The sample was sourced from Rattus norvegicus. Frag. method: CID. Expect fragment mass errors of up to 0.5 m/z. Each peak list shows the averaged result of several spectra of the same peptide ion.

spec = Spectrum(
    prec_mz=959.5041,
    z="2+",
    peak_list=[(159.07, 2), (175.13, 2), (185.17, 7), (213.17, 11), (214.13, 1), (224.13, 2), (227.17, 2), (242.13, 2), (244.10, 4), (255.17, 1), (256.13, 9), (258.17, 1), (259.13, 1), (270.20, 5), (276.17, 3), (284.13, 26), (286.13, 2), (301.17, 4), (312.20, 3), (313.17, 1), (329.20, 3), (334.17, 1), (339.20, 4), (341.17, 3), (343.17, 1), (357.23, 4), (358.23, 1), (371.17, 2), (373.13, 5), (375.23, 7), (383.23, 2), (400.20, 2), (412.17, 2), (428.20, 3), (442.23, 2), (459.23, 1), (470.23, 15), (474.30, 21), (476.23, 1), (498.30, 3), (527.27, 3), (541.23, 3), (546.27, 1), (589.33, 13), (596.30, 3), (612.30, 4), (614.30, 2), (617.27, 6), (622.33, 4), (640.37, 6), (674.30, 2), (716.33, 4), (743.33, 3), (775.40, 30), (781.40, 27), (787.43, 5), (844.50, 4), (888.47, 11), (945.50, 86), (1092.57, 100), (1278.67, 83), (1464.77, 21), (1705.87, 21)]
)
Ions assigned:
175.13	y1
276.17	y2
375.23	y3
474.30	y4
589.33	y5
775.40	y6
888.47	y7
945.50	y8
1092.57	y9
1278.67	y10
1464.77	y11
781.40	y12++
1705.87	y14
213.17	b2
270.20	b3
640.37	b6
258.17	y2-H2O
844.50	y14-H2O++
339.20	b4-H2O
622.33	b6-H2O
185.17	a2
329.20	a4
612.30	a6
159.07	immonium W
Rank 1: VLGSPWWFGLWDVVTR - 99%
Modified residues: none | Formula: C95H132N22O21 | Calculated monoisotopic mass: 1916.9937 Da | Intensity explained: 77% | Cleavages seen: 14 of 15 | Stretches of unproven order: V1-L2